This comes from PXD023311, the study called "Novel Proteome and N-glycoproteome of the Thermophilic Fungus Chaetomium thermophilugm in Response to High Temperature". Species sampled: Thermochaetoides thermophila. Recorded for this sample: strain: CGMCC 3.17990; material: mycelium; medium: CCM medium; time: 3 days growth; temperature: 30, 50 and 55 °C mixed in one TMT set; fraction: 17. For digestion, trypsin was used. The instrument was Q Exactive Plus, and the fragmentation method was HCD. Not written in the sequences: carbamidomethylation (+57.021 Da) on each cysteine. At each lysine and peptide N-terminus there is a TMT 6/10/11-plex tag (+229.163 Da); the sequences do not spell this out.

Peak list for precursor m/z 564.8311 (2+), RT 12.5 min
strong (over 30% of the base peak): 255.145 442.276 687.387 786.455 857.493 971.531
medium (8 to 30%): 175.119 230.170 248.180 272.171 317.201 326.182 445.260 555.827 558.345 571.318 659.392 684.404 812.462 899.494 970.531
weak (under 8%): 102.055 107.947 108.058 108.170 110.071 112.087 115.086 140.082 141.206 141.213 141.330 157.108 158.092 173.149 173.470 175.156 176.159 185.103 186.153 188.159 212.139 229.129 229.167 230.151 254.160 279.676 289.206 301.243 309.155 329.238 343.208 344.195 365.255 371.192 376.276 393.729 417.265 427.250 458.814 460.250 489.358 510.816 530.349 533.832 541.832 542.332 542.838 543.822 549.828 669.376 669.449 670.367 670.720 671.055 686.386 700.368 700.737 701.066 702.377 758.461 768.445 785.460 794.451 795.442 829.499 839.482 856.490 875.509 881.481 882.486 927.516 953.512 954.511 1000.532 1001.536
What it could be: {"SQLEVAPR": 0.99}
Mods: only the fixed ones; Elemental formula: C46[13C]4H86N13[15N]O15; Bonds covered: 7 of 7; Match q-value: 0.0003; Species: Chaetomium thermophilum; Observed mass: 1127.648 Da
Fragment annotation: immonium E 102.055, immonium R-NH3 112.087, y1-H2O 157.108, y1-NH3 158.092, y1 175.119, cleaved tag 230.170, y2-H2O 254.160, y2-NH3 255.145, y2 272.171, a1 289.206, b1 317.201, y3-NH3 326.182, y3 343.208, int QLE 371.192, a2 417.265, b2-H2O 427.250, y4 442.276, b2 445.260, a3 530.349, prec-H2O²⁺ 555.827, b3 558.345, y5 571.318, a4 659.392, b4-H2O 669.376, b4-NH3 670.367, y6 684.404, b4 687.387, a5 758.461, b5-H2O 768.445, b5 786.455, y7-H2O 794.451, y7-NH3 795.442, y7 812.462, a6 829.499, b6-H2O 839.482, b6 857.493